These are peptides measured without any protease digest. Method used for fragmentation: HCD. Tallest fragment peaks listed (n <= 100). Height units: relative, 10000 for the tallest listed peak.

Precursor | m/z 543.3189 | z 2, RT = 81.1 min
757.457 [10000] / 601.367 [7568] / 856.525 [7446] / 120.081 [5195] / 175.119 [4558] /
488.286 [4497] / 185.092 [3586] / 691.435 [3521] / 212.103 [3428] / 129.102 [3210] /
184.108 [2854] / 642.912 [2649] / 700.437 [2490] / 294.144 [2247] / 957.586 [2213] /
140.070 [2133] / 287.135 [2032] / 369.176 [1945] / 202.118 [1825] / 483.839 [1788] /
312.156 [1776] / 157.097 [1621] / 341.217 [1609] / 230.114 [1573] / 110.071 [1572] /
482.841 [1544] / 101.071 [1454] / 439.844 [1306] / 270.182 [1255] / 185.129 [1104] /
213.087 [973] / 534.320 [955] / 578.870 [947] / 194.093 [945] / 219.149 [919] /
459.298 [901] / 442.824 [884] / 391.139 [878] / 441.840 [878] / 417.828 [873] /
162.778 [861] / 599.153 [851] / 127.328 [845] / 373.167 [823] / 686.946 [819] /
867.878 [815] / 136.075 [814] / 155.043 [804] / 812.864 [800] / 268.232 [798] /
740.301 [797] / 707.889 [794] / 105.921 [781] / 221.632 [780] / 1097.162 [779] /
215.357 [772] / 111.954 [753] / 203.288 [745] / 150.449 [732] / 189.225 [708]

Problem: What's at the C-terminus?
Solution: R = arginine.

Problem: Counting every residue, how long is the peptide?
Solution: The peptide has 10 residues.

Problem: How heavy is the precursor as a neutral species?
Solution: It comes to 1084.623 Da, via (m/z − 1.00728) × 2.

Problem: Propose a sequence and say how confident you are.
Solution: {"QTVGVIAIER": 0.99}

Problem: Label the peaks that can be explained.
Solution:
a1 101.07
int VG-CO 129.10
int VG 157.10
y1 175.12
int IA 185.13
a2 202.12
b2-H2O 212.10
b2-NH3 213.09
b2 230.11
int GVI 270.18
y2-NH3 287.14
b3-NH3 312.16
int GVIA 341.22
b4-NH3 369.18
y4 488.29
prec-H2O++ 534.32
y5 601.37
y6 700.44
y7 757.46
y8 856.53